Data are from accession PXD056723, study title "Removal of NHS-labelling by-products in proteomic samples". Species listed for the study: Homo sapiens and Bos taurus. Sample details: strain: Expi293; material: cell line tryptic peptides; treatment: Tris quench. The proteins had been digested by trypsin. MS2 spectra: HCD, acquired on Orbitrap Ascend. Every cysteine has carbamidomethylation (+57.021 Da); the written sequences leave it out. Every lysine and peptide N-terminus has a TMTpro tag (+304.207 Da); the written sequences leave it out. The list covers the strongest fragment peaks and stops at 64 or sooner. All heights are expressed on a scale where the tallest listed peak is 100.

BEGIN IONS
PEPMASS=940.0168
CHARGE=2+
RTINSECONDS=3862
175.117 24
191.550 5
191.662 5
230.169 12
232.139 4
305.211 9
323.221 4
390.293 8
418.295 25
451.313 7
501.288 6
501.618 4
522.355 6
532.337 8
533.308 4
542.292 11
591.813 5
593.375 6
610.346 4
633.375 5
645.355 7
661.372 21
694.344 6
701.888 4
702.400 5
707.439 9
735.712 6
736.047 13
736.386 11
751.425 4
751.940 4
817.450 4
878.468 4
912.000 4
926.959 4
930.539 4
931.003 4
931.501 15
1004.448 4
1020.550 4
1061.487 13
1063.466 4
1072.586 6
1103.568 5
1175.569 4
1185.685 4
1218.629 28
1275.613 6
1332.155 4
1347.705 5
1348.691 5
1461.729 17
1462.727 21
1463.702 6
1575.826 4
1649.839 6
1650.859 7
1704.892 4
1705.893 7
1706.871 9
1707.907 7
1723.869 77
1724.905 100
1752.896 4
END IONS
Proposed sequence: INEPTAAAIAYGLDR
Confidence: good
Mods: only the fixed ones | Chemical formula: C77[13C]7H136N20[15N]2O26 | Theoretical neutral mass: 1878.0172 Da | Error: +1.0 ppm | Cleavages seen: 9 of 14 | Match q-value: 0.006 | Measured neutral mass: 1878.019 Da | Order not fixed by the main ion series: P4-T5, A10-D14
Labelled peaks: 175.117 = y1+; 694.344 = y6+; 878.468 = y8+; 1020.550 = y10+; 1218.629 = y12+; 1347.705 = y13+; 1461.729 = y14+; 418.295 = b1+; 532.337 = b2+; 661.372 = b3+; 930.539 = b6+; 1072.586 = b8+; 1185.685 = b9+; 1704.892 = b14+; 1103.568 = y11-H2O+; 390.293 = a1+; 633.375 = a3+; 931.003 = parent-H2O++; 931.501 = parent-NH3++; 305.211 = cleaved tag; 1462.727 = y14+ isotope; 1705.893 = b14+ isotope